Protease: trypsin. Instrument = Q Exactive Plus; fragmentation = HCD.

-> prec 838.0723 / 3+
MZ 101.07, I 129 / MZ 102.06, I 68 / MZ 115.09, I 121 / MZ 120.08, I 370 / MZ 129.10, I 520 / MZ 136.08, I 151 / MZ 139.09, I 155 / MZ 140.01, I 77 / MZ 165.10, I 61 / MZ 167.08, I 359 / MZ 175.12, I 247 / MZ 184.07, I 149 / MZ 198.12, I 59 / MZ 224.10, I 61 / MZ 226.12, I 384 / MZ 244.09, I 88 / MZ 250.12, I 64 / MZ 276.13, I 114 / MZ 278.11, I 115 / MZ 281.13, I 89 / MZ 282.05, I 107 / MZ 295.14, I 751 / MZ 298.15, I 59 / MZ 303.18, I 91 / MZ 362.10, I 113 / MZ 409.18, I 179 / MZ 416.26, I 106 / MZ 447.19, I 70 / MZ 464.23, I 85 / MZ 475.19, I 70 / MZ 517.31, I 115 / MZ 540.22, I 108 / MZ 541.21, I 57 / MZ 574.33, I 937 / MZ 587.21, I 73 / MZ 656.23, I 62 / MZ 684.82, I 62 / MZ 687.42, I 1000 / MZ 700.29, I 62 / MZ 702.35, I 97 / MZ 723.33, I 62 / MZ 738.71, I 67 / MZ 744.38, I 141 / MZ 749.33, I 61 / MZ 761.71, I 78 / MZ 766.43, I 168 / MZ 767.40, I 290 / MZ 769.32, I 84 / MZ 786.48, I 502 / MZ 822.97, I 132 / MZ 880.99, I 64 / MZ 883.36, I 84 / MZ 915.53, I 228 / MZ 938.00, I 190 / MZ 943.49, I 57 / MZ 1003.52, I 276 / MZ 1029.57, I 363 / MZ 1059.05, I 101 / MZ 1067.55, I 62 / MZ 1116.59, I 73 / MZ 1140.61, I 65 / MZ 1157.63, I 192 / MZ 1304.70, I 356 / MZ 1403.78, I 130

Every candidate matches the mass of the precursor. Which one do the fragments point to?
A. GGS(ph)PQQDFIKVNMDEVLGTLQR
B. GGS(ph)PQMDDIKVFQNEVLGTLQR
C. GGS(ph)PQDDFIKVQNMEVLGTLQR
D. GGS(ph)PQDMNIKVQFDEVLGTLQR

Option B, GGS(ph)PQMDDIKVFQNEVLGTLQR.

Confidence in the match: 99%
Ions assigned: 101.07 imm Q; 102.06 imm E; 120.08 imm F; 175.12 y1; 184.07 b3-H3PO4; 198.12 internal PQ-CO; 226.12 internal PQ; 244.09 internal NE; 276.13 internal FQ; 281.13 b4-H3PO4; 282.05 b3; 303.18 y2; 362.10 internal MDD; 409.18 b5-H3PO4; 416.26 y3; 475.19 internal MDDI; 517.31 y4; 540.22 b6-H3PO4; 574.33 y5; 587.21 internal PQMDD; 687.42 y6; 700.29 internal PQMDDI; 744.38 y19(3+); 766.43 y13(2+); 786.48 y7; 822.97 y14(2+); 883.36 b9-H3PO4; 915.53 y8; 938.00 y16(2+); 1003.52 y17(2+); 1029.57 y9; 1059.05 y18-NH3(2+); 1067.55 y18(2+); 1140.61 y10-NH3; 1157.63 y10; 1304.70 y11; 1403.78 y12